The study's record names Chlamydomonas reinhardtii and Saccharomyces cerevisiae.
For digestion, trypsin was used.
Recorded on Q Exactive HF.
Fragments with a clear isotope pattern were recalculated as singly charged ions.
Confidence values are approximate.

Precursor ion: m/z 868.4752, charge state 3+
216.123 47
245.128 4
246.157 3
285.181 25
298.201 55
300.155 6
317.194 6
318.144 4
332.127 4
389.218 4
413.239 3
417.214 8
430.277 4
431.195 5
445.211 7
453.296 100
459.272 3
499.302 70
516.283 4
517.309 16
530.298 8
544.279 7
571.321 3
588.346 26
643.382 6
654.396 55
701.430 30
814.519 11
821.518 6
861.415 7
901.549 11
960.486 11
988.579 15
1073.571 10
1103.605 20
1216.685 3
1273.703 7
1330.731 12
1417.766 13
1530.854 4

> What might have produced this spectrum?
1. LMAEVPYGVLLSGGLDSSLIASIAAR - high

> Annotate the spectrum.
b2 (245.13); y2 (246.16); internal-AEV (300.16); y3 (317.19); internal-PYG (318.14); internal-MAE (332.13); a4 (417.21); y4 (430.28); internal-MAEV (431.20); b4 (445.21); y5-H2O (499.30); a5 (516.28); y5 (517.31); internal-PYGVL (530.30); b5 (544.28); y6-NH3 (571.32); y6 (588.35); internal-PYGVLL (643.38); y7 (701.43); y8 (814.52); b8 (861.42); y9 (901.55); b9 (960.49); y10 (988.58); b10 (1073.57); y11 (1103.61); y12 (1216.69); y15 (1417.77); y16 (1530.85)

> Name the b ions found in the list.
b2, b4, b5, b8, b9 and b10.